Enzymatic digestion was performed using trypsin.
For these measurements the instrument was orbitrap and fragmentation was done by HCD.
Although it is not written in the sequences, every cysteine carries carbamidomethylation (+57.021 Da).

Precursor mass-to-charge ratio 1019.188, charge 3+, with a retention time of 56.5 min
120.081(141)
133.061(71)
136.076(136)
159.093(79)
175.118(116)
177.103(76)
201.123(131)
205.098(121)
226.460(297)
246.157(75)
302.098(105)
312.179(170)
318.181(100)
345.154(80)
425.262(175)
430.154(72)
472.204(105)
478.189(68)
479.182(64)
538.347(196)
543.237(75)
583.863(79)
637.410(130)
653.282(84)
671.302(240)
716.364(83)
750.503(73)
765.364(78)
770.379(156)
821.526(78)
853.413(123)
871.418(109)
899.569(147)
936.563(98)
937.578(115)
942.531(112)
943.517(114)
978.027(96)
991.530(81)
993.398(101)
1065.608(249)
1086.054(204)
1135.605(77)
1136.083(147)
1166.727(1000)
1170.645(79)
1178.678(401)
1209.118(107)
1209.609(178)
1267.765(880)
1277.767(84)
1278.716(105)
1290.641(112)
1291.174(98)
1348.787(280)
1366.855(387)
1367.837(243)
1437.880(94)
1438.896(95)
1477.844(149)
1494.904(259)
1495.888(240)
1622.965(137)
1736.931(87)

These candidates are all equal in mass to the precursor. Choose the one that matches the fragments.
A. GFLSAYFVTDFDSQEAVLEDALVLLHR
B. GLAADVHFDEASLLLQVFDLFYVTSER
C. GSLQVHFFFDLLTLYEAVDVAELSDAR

Answer: A

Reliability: 0.99
Explained peaks:
120.081  immonium F
136.076  immonium Y
175.118  y1
177.103  a2
205.098  b2
312.179  y2
318.181  b3
425.262  y3
538.347  y4
637.410  y5
750.503  y6
821.526  y7
936.563  y8
978.027  y17^2+
1065.608  y9
1086.054  y19^2+
1135.605  y20^2+
1178.678  y10
1209.118  y21^2+
1209.609  y21^2+ 13C
1277.767  y11
1290.641  y22^2+
1348.787  y12
1477.844  y13